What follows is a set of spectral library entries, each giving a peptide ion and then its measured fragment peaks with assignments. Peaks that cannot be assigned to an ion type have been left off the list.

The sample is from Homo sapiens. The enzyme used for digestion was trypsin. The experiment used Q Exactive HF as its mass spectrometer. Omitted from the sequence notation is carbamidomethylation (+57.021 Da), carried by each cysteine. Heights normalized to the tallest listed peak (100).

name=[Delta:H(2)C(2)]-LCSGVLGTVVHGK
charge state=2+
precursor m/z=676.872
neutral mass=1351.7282
Mass, intensity (%), Annotation
129.102, 100, y1-H2O
272.142, 89, a2
341.193, 71, y3
1053.593, 61, y11
300.138, 58, b2
110.072, 46, H immonium
810.487, 24, y8
697.401, 24, y7
444.190, 23, b4
426.179, 21, b4-H2O
543.258, 19, b5
966.567, 18, y10
147.112, 15, y1
204.135, 15, y2
Confidence in the match: good, 85%